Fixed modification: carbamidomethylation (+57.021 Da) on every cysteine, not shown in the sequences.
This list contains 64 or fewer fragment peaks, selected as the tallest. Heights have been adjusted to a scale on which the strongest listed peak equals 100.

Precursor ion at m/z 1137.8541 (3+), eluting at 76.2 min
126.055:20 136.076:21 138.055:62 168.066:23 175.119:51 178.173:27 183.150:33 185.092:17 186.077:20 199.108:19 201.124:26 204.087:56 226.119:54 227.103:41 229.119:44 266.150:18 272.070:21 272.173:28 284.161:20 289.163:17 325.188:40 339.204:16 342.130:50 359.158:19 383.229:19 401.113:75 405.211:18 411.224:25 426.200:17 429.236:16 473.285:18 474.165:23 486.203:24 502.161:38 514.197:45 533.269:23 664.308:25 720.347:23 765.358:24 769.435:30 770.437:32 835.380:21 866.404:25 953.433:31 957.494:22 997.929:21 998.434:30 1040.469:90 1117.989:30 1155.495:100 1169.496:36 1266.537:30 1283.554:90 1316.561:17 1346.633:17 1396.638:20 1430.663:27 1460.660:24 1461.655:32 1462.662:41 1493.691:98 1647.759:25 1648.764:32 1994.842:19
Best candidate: VEVTITDQALESMPEDCPIQDSSTTMQTER
Chance of being right: 99%
Competing matches: none
Calculated monoisotopic mass: 3410.5164 Da
Mass error: +7.1 ppm
Explained intensity: 47%
Bond coverage: 16 of 29
Order not fixed by the main ion series: V1-E2, V3-T4, I5-A9, L10-M13, P14-C17, T28-E29
Peak labels: 175.119 y1 | 201.124 a2 | 229.119 b2 | 339.204 internal PIQ | 342.130 internal PED | 359.158 internal QTE | 405.211 y3 | 411.224 b4-H2O | 429.236 b4 | 486.203 internal DCPI | 502.161 internal PEDC | 533.269 y4 | 664.308 y5 | 765.358 y6 | 866.404 y7 | 953.433 y8 | 957.494 b9 | 997.929 y17++ | 998.434 y17++ isotope | 1040.469 y9 | 1155.495 y10 | 1266.537 y11-NH3 | 1283.554 y11 | 1396.638 y12 | 1493.691 y13 | 1994.842 y17

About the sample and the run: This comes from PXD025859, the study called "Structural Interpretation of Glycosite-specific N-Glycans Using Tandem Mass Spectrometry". The peptides come from proteins digested with trypsin. Fragmentation was carried out by HCD, with Orbitrap Fusion Lumos as the instrument.